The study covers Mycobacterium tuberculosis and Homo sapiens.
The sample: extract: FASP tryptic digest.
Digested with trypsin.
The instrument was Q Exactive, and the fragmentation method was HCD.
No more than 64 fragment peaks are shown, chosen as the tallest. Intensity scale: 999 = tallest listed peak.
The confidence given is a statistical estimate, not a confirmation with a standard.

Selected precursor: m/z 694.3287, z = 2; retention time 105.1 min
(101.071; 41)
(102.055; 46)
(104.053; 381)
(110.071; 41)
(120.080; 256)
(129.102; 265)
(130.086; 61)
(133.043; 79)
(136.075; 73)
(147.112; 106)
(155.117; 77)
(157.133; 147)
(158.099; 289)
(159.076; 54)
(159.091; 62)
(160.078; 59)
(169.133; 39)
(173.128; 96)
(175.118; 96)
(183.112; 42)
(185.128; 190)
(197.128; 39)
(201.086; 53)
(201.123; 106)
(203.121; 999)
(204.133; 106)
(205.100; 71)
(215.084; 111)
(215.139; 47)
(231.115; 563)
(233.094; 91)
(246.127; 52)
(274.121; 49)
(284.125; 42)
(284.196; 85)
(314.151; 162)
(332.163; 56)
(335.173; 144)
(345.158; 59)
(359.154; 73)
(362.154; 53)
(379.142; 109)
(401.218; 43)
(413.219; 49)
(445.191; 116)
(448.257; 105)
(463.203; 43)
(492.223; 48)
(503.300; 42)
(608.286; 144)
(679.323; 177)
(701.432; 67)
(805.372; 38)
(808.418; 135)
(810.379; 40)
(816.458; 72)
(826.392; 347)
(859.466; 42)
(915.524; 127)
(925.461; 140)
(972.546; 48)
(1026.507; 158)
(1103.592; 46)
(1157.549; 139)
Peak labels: 104.053 is imm(M), 120.080 is imm(F), 129.102 is y1-H2O, 130.086 is y1-NH3, 133.043 is imm(C(cam)), 147.112 is y1, 173.128 is TV-CO internal, 183.112 is TV-H2O internal, 201.123 is TV internal, 203.121 is a2, 204.133 is y2, 205.100 is MT-CO internal, 215.084 is MT-H2O internal, 231.115 is b2, 233.094 is MT internal, 246.127 is C(cam)L-CO internal, 274.121 is C(cam)L internal, 314.151 is VMT-H2O internal, 332.163 is VMT internal, 335.173 is y3, 345.158 is AC(cam)L internal, 362.154 is b3, 379.142 is FAC(cam) internal, 445.191 is b4-H2O, 448.257 is y4, 463.203 is b4, 492.223 is FAC(cam)L internal, 608.286 is y5, 679.323 is y6, 826.392 is y7, 925.461 is y8, 1026.507 is y9, 1157.549 is y10
Leading candidate: MVMTVFAC(cam)LMGK
Confidence: near certain, 99%
Competing matches: none close
Molecular formula: C60H102N14O15S4 | Backbone bonds with an ion: 10 of 11 | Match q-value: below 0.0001 | Neutral mass: 1386.643 Da | Stretches of unproven order: M1-V2
Probably mixed in: TGEAIVDAALSALR (2+), giving 159.076 is b2, 175.118 is y1, 359.154 is b4, 701.432 is y7, 816.458 is y8, 915.524 is y9